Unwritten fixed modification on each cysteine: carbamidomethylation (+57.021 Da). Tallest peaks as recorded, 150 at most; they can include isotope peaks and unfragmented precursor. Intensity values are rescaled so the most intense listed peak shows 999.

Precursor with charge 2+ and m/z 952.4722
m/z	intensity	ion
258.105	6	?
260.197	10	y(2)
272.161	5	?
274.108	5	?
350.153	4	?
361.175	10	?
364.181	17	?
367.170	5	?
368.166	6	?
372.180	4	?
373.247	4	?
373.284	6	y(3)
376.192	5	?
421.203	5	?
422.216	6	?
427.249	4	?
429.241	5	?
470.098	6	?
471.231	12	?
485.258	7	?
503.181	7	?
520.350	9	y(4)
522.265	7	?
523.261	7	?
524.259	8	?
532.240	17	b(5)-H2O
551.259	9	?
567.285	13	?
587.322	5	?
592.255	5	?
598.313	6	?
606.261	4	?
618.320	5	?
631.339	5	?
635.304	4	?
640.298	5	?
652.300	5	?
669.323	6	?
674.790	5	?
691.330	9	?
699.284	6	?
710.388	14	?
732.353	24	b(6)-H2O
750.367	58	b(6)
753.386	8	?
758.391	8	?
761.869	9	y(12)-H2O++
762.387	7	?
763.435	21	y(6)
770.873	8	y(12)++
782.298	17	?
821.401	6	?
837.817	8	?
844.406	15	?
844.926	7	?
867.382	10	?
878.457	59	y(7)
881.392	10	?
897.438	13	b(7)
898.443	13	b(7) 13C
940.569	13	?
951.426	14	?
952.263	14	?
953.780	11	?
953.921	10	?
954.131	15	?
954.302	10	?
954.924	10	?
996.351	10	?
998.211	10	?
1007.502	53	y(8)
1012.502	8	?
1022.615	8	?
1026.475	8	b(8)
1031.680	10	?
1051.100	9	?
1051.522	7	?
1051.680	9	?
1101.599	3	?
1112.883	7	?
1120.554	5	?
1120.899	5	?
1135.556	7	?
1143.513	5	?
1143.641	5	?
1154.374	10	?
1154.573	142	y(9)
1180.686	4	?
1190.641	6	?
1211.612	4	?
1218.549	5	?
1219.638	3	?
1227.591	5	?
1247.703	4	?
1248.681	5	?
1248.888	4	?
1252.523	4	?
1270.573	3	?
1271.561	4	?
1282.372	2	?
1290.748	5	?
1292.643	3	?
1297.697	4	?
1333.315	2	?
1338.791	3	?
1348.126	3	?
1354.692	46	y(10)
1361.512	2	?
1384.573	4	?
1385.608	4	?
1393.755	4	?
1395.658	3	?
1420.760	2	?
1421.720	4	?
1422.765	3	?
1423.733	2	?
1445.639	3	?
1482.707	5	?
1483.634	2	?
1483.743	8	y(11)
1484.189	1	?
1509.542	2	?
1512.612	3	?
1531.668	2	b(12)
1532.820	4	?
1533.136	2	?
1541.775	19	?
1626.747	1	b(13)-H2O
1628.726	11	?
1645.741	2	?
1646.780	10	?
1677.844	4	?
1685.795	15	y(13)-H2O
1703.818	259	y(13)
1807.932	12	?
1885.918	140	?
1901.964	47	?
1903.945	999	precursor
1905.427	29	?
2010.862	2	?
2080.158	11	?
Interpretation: SIYGEK[+72.0211]FEDENFILK (highly likely, 90%)
Explained intensity: 65%; Cleavages seen: 11 of 14; Taxon: Mus musculus; Residues whose order the peaks leave open: S1-I2, E10-N11, L14-K15

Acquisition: Species sampled: Mus musculus. Sample conditions: material: kidney. The proteins had been digested by trypsin. The instrument was timsTOF Pro. Fragment peaks have been charge-reduced to 1+ wherever their charge could be determined.